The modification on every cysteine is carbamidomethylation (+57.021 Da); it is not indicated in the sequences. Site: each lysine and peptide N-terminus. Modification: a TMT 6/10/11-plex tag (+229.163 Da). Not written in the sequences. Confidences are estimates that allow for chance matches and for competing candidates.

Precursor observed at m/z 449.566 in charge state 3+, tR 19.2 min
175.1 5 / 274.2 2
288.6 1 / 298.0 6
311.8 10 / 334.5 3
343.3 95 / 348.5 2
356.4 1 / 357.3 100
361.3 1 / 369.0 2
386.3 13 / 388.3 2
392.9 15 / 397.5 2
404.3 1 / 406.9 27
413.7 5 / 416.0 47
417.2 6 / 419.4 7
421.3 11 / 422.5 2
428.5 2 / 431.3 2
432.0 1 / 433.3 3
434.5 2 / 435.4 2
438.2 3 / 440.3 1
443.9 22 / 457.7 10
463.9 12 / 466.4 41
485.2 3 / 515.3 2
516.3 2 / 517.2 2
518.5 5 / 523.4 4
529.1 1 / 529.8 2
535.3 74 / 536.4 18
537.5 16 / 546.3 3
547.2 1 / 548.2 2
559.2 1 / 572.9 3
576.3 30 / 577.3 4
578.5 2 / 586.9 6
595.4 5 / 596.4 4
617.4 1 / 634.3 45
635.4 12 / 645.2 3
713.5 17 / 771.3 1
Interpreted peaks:
  175.1 y(1) +R
  274.2 y(2) +V
  421.3 y(3) +F
  535.3 y(4) +N
  634.3 y(5) +V
  386.3 y(6)^2 +H
  466.4 y(7)^2 +C
  416.0 b(2) +GE
  576.3 b(3) +C
  713.5 b(4) +H
  357.3 b(4)^2
  406.9 b(5)^2 +V
  463.9 b(6)^2 +N
  586.9 b(8)^2 +FV
  388.3 a(2)
  548.2 a(3)
  443.9 p-18^3
  417.2 b(2) 13C
  422.5 y(3) 13C
  536.4 y(4) 13C
  577.3 b(3) 13C
  635.4 y(5) 13C
Peptide: GECHVNFVR (prob. 0.99)
Mods: only the fixed ones; Molecular formula: C55[13C]4H92N17[15N]O16S; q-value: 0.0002; Protein: Beta-mannosidase (MANBA, O00462); Protein positions: 174-182; Protein's organism: Homo sapiens; Residues the ladder does not order: G1-E2

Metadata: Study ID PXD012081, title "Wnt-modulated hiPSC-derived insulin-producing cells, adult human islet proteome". Source organism: Homo sapiens. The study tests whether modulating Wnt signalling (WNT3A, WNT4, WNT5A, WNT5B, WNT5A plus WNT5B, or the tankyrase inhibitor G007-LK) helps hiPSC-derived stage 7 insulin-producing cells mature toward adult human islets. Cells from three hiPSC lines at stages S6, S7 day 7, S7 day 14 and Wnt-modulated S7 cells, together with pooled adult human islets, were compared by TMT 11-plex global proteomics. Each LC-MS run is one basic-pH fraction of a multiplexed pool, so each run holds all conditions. Conditions of this sample: run type: fraction series; material: hiPSC-derived pancreatic endocrine cells and adult pancreatic islets (mixed in TMT pool); extract: basic pH reversed-phase peptide fraction. Protein cleavage by trypsin. Run on Orbitrap Fusion, fragmented with CID. Low-resolution MS/MS; allow 0.5 m/z on fragment masses.